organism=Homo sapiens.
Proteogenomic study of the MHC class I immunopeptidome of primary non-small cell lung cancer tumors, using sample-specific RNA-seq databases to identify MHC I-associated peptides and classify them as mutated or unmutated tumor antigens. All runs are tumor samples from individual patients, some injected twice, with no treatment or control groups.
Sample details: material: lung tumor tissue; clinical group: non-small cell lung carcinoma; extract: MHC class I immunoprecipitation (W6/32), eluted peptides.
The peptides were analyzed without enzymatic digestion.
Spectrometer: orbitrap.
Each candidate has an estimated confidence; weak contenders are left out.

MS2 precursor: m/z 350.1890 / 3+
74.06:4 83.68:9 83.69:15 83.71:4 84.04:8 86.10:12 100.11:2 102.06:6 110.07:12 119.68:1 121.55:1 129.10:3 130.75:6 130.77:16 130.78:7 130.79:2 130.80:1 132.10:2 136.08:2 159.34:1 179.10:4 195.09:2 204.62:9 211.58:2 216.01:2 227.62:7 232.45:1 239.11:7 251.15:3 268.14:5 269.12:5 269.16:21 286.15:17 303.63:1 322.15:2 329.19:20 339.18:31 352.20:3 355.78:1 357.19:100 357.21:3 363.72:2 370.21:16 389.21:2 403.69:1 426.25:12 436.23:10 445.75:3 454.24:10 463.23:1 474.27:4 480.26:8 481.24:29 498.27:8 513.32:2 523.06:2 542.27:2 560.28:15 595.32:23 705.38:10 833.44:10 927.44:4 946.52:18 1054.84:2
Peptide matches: {"ERAPPQTHL": 0.99}
Calculated monoisotopic mass: 1047.5461 Da
Precursor error: -0.9 ppm
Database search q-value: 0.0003
Protein match: Large proline-rich protein BAG6 (BAG6, P46379)
Location: 86-94
Measured neutral mass: 1047.545 Da
Assigned peaks:
mz,ion
132.10,y1
269.16,y2
370.21,y3
498.27,y4
595.32,y5
286.15,b2
357.19,b3
179.10,b3(2+)
454.24,b4
227.62,b4(2+)
251.15,y2-H2O
352.20,y3-H2O
480.26,y4-H2O
481.24,y4-NH3
268.14,b2-H2O
269.12,b2-NH3
339.18,b3-H2O
436.23,b4-H2O
102.06,a1
329.19,a3
426.25,a4
239.11,TH internal
74.06,imm. T
84.04,imm. E-H2O
86.10,imm. L/I
110.07,imm. H